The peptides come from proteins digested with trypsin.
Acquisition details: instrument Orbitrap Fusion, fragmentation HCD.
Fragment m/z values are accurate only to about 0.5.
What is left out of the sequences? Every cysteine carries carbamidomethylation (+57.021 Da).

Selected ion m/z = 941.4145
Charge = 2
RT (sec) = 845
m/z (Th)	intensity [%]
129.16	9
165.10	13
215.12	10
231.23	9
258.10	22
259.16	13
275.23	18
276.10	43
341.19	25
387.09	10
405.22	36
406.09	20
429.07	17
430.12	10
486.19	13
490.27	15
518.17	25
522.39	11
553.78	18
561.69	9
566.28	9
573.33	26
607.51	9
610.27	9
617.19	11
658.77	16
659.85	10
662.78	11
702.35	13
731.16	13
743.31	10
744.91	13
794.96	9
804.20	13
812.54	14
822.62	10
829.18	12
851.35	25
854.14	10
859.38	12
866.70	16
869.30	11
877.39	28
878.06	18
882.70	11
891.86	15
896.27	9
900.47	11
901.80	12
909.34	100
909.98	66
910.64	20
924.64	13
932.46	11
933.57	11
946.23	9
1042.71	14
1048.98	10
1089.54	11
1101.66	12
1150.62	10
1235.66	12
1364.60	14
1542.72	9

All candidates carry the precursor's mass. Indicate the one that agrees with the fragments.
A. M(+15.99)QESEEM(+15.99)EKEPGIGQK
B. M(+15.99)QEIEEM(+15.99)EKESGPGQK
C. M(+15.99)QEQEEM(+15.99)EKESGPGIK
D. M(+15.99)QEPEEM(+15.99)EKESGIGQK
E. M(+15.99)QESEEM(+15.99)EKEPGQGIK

(B)
Matched fragment ions of the b and y series: 5 for A, 12 for B, 4 for C, 5 for D and 4 for E.

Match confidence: 99%
Annotated peaks:
| m/z | ion |
|---|---|
| 276.10 | b2 |
| 405.22 | b3 |
| 573.33 | y6 |
| 518.17 | b4 |
| 258.10 | b2-H2O or y2-NH3 |
| 553.78 | y10^2 |
| 275.23 | y2 |
| 429.07 | y4 |
| 490.27 | a4 |
| 1364.60 | y12 |
| 804.20 | y14^2 or b14^2 |
| 702.35 | y7 |
| 486.19 | y5 |
| 1235.66 | y11 |
| 932.46 | precursor-H2O^2 |
| 1089.54 | y10-NH3 |
| 387.09 | b3-H2O |
| 129.16 | y1-H2O |